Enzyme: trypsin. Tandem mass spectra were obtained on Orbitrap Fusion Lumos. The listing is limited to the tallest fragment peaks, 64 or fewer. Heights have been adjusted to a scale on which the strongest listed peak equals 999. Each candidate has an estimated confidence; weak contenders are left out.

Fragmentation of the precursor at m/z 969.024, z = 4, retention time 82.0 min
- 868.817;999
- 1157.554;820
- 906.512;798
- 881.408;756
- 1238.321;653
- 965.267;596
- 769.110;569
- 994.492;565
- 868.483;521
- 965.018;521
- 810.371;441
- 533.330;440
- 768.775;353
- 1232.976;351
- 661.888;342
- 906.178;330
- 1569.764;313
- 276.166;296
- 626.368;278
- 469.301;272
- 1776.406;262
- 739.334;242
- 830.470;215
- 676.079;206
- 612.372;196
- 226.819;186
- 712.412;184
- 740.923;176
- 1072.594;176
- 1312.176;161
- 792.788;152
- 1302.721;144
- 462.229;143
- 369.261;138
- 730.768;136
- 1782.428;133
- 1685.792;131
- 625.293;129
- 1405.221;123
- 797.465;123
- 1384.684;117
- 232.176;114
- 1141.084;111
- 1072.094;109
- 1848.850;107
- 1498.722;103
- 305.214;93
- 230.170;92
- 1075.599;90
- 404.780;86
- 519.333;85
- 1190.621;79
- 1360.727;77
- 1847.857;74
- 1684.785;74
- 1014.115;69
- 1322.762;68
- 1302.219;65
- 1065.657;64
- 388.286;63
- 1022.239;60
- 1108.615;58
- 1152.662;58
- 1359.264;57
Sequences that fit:
* (tmtpro)-K(tmtpro)AEQWATGLK(tmtpro)YDANNIYLAANYGETR, probability 0.99
Modifications: a TMTpro tag on the N-terminus, a TMTpro tag on K1 and a TMTpro tag on K10 | Intensity explained: 70% | Measured neutral mass: 3872.067 Da | Residues the ladder does not order: G23-E24, T25-R26
Assignments:
- 868.817;999 = b15 3+ iso1
- 1157.554;820 = y10
- 906.512;798 = b16 3+ iso1
- 881.408;756 = y8
- 1238.321;653 = ?
- 965.267;596 = ?
- 769.110;569 = b12 3+ iso1
- 994.492;565 = y9
- 868.483;521 = b15 3+
- 965.018;521 = ?
- 810.371;441 = y7
- 533.330;440 = b4 2+
- 768.775;353 = b12 3+
- 1232.976;351 = ?
- 661.888;342 = b6 2+
- 906.178;330 = b16 3+
- 1569.764;313 = y14
- 276.166;296 = y2
- 626.368;278 = b5 2+
- 469.301;272 = b3 2+
- 1776.406;262 = ?
- 739.334;242 = y6
- 830.470;215 = b14 3+
- 676.079;206 = b10 3+
- 612.372;196 = ?
- 226.819;186 = ?
- 712.412;184 = b7 2+
- 740.923;176 = b8 2+
- 1072.594;176 = ?
- 1312.176;161 = ?
- 792.788;152 = ?
- 1302.721;144 = b15 2+ iso1
- 462.229;143 = y4
- 369.261;138 = b1 2+
- 730.768;136 = ?
- 1782.428;133 = ?
- 1685.792;131 = y15 iso1
- 625.293;129 = y5
- 1405.221;123 = ?
- 797.465;123 = b9 2+
- 1384.684;117 = y12
- 232.176;114 = ?
- 1141.084;111 = ?
- 1072.094;109 = ?
- 1848.850;107 = y16 iso1
- 1498.722;103 = y13
- 305.214;93 = intact tag
- 230.170;92 = ?
- 1075.599;90 = ?
- 404.780;86 = b2 2+
- 519.333;85 = ?
- 1190.621;79 = ?
- 1360.727;77 = ?
- 1847.857;74 = y16
- 1684.785;74 = y15
- 1014.115;69 = ?
- 1322.762;68 = b6
- 1302.219;65 = b15 2+
- 1065.657;64 = b4
- 388.286;63 = ?
- 1022.239;60 = ?
- 1108.615;58 = ?
- 1152.662;58 = b12 2+
- 1359.264;57 = ?